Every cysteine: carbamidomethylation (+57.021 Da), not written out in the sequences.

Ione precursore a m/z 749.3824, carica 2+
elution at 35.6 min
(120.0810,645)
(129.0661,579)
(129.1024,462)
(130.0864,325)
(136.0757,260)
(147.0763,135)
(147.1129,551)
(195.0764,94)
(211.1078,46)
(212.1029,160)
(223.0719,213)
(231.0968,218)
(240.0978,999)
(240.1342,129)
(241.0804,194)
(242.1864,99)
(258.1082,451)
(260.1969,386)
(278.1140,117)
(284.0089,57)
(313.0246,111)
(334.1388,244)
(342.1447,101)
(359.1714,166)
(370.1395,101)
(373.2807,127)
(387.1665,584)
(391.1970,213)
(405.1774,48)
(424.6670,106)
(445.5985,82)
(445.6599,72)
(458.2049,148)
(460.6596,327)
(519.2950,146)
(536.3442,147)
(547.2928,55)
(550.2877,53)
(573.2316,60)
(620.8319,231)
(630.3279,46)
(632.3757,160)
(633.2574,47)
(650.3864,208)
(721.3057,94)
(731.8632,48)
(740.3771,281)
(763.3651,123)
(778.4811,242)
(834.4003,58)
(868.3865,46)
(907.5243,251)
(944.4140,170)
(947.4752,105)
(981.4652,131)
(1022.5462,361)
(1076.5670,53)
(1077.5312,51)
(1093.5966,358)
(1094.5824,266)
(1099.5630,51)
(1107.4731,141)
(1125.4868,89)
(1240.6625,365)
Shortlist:
* EQFADEKNYLIK: 0.99
Calculated mass: 1496.7511 Da | Error: -0.6 ppm | Explained intensity: 69% | From protein: Calcium-binding protein 39-like (CAB39L, Q9H9S4) | Position in protein: 316-327
Peak labels:
b2-H2O 240.10
imm. F 120.08
b3-H2O 387.17
y1 147.11
y1-H2O 129.10
b2 258.11
y2 260.20
y10 1240.66
y8 1022.55
y9 1093.60
y1-NH3 130.09
p-H2O++ 740.38
imm. Y 136.08
y7 907.52
internal-FAD 334.14
y6 778.48
y10++ 620.83
internal-NYL 391.20
y5 650.39
b2-NH3 241.08
b8-H2O 944.41
b4-H2O 458.20
y4 536.34
internal-KNYL 519.30
b9-H2O 1107.47
y3 373.28
internal-NY 278.11
y2-H2O 242.19
b9 1125.49
b5-H2O 573.23
y9++ 547.29
y9-NH3 1076.57
b3 405.18

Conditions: The sample is from Homo sapiens. The fragments were produced by HCD.